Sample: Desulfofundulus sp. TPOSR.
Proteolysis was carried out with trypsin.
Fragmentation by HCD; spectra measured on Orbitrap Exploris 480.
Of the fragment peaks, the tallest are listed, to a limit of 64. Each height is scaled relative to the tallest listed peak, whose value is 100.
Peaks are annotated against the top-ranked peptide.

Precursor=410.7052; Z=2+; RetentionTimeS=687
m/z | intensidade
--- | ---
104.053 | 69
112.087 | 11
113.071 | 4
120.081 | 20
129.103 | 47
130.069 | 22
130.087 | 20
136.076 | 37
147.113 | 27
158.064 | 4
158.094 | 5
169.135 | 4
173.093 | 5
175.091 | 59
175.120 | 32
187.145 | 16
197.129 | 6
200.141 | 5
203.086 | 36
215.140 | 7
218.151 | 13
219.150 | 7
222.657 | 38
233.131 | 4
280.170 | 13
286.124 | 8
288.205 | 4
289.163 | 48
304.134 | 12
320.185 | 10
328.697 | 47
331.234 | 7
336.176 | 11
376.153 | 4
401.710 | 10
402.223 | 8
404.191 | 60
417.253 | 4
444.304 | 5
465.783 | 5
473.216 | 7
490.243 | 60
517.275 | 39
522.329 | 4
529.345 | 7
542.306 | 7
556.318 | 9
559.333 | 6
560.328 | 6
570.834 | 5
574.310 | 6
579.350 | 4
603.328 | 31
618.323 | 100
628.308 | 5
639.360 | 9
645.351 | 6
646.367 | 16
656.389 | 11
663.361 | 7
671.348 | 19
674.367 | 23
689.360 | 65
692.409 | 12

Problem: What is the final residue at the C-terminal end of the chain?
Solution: Arginine (R)

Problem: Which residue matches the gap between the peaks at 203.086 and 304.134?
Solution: It works out to 101.048, which fits threonine (T) (residue mass 101.048).

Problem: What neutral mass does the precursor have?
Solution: The neutral mass is 819.396 Da, from (m/z − 1.00728) × 2.

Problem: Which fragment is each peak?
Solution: y1 +R at 175.120, y3 +GG at 289.163, y4 +D at 404.191, y5 +L at 517.275, y6 +T at 618.323, y7 +A at 689.360, b2 +MA at 203.086, b3 +T at 304.134, y1-NH3 at 158.094, y7-H2O at 671.348, y7-H2O++ at 336.176, b3-H2O at 286.124, a2 at 175.091, int(AT) at 173.093, int(TL-CO) at 187.145, int(TL-H2O) at 197.129, int(TL) at 215.140, imm M at 104.053, imm R-NH3 at 112.087

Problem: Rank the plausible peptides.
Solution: MATLDGGR, near certain

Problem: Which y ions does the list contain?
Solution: y1, y3, y4, y5, y6 and y7.